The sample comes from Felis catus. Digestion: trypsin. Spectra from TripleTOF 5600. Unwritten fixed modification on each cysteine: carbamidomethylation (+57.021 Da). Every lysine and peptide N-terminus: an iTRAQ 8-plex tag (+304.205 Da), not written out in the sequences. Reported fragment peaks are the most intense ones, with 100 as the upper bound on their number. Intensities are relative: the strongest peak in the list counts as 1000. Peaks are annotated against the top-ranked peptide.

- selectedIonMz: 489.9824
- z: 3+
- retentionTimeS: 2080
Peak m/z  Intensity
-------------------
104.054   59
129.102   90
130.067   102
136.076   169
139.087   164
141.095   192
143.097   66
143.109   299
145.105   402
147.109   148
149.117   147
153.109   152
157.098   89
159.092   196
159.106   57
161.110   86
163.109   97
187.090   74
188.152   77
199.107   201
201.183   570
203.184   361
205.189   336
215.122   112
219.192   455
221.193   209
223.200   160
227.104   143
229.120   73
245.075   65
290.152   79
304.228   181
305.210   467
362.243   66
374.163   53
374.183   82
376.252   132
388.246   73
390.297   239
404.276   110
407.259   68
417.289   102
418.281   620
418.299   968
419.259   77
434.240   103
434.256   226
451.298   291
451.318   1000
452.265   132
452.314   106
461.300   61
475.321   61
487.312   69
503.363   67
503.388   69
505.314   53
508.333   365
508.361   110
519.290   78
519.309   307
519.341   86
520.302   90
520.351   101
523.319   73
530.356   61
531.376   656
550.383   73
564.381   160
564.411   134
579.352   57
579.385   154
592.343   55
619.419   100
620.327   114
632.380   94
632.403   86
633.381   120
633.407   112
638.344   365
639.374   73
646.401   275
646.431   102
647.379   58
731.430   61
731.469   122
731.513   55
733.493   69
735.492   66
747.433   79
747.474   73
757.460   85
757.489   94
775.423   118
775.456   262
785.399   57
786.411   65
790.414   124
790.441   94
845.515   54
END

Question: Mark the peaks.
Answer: a1 390.297; b1 418.299; y1 451.318; a2 503.388; b2 531.376; y2 564.411; b4 757.489

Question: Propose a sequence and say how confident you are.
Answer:
  LIPEFIK [0.98]